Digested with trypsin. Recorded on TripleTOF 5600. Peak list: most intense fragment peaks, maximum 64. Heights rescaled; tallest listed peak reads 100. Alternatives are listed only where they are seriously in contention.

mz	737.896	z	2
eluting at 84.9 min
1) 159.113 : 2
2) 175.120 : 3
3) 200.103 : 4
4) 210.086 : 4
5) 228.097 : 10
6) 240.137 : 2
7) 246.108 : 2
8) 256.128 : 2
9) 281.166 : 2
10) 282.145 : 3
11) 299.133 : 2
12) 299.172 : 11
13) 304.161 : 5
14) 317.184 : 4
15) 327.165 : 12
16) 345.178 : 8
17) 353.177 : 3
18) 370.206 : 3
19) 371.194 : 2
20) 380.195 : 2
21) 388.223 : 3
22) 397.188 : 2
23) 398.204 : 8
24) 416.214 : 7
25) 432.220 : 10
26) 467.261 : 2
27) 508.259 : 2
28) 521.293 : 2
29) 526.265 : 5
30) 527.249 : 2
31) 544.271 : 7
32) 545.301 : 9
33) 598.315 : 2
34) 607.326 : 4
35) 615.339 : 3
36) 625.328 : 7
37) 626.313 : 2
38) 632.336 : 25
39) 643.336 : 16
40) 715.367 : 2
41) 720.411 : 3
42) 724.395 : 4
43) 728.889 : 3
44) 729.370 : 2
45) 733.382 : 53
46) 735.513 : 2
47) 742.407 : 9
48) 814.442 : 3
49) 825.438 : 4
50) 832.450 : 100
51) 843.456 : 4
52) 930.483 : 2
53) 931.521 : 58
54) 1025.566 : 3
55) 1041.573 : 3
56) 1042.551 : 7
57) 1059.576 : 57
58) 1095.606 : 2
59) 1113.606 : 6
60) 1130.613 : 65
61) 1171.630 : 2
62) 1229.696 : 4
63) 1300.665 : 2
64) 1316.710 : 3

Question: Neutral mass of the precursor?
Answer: 1473.777 Da, i.e. (m/z − 1.00728) × 2.

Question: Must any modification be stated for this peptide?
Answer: Nope.

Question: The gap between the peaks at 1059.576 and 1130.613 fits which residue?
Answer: The two peaks differ by 71.037; this matches alanine (A), residue mass 71.037.

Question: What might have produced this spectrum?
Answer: ASSVAQVVTSLQER
Estimated probability: 99%

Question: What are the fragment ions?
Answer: 832.450 -> y_7, 1130.613 -> y_10, 931.521 -> y_8, 1059.576 -> y_9, 733.382 -> y_6, 632.336 -> y_5, 643.336 -> b_7, 327.165 -> b_4-H2O, 299.172 -> int VAQ, 228.097 -> b_3-H2O, 432.220 -> y_3, 742.407 -> b_8, 545.301 -> y_4, 398.204 -> b_5-H2O, 345.178 -> b_4, 416.214 -> b_5, 1042.551 -> y_9-NH3, 544.271 -> b_6, 625.328 -> b_7-H2O, 526.265 -> b_6-H2O, 304.161 -> y_2, 843.456 -> b_9, 200.103 -> int AQ, 317.184 -> a_4, 825.438 -> b_9-H2O, 724.395 -> b_8-H2O, 1229.696 -> y_11, 615.339 -> y_11^2+, 728.889 -> precursor-H2O^2+, 1041.573 -> y_9-H2O, 1025.566 -> b_11-H2O, 175.120 -> y_1, 1316.710 -> y_12, 814.442 -> y_7-H2O, 626.313 -> b_7-NH3, 1300.665 -> b_13, 930.483 -> b_10, 371.194 -> int LQE, 1171.630 -> b_12, 246.108 -> b_3, 527.249 -> b_6-NH3, 521.293 -> y_9-H2O^2+, 715.367 -> y_6-H2O

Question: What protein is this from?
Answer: ATP synthase subunit alpha, chloroplastic (atpA, P56757), residues 203 to 216.